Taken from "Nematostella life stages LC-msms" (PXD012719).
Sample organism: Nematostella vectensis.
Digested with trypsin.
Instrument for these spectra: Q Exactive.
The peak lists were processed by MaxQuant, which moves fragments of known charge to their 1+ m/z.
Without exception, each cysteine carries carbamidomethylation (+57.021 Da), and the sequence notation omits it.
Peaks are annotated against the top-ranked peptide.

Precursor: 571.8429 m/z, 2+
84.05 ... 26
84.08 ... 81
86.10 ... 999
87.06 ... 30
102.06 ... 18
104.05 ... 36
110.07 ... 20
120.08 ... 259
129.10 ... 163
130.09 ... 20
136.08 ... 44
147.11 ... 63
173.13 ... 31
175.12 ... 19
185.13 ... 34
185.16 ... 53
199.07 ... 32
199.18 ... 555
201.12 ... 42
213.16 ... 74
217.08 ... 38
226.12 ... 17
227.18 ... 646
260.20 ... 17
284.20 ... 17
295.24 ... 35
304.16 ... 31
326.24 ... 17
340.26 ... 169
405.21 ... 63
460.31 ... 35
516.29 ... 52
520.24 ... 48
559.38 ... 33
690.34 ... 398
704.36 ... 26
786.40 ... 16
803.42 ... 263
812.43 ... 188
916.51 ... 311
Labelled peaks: [(147.11, "y1"), (405.21, "y4"), (520.24, "y5"), (690.34, "y7"), (803.42, "y8"), (916.51, "y9"), (227.18, "b2"), (340.26, "b3"), (129.10, "y1-H2O"), (130.09, "y1-NH3"), (786.40, "y8-NH3"), (199.18, "a2"), (284.20, "internal-LLG"), (84.08, "immonium K-NH3"), (86.10, "immonium L/I"), (87.06, "immonium N")]
Peptide candidates:
* ILLLGLDNSGK [99%]
Intensity explained: 77%; Backbone bonds with an ion: 6 of 10; Protein match: ADP-ribosylation factor-like protein 3 (NEMVEDRAFT_v1g218041, A7SVC4); Position in protein: 20-30; Species: Nematostella vectensis